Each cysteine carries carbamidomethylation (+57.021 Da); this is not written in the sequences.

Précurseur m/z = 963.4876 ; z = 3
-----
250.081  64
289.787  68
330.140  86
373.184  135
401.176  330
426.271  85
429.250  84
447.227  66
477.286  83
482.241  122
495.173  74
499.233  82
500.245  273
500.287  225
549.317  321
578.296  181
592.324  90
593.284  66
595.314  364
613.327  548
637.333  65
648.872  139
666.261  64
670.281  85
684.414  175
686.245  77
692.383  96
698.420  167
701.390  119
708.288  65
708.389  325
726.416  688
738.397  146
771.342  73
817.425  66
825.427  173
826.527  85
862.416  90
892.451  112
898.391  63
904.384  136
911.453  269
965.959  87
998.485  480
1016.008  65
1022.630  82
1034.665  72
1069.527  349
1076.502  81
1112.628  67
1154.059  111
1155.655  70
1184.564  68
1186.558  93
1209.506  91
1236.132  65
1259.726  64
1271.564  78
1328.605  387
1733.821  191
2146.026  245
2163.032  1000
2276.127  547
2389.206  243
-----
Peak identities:
* 2163.032 = y21+
* 726.416 = b7+
* 613.327 = b6+
* 2276.127 = y22+
* 998.485 = y9+
* 1328.605 = y13+
* 595.314 = b6-H2O+
* 1069.527 = y10+
* 401.176 = b4+
* 549.317 = y4+
* 500.245 = b5+
* 911.453 = y8+
* 2146.026 = y21-NH3+
* 2389.206 = y23+
* 500.287 = internal PAFLA
* 698.420 = a7+
* 373.184 = a4+
* 482.241 = b5-H2O+
* 330.140 = b3+
* 429.250 = internal LPAF
* 1271.564 = y12+
* 1184.564 = y11+
* 447.227 = y8-H2O++
* 1236.132 = y24-NH3++
Peptide: SNQAVLLPAFLAAYTGSDASSSSTNIFR
Assignment confidence: 90%
PTMs: none; Molecular formula: C127H198N34O43; Bonds covered: 12 of 27; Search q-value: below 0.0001; Protein: Protein involved in gliding motility SprA (SAMN05444388_101261, A0A1M5G5I4); Location: 2146-2173; Residues the ladder does not order: S1-Q3, P8-T15, S21-T24, N25-R28

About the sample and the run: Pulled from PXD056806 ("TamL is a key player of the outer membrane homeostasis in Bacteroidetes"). Derived from Flavobacterium johnsoniae. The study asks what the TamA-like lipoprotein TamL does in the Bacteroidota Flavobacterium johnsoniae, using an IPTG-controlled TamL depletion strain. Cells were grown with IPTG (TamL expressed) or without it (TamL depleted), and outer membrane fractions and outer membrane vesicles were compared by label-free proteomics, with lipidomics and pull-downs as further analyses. Sample details: medium: CYE medium. The peptides result from digestion with trypsin. Mass spectrometer: timsTOF Pro.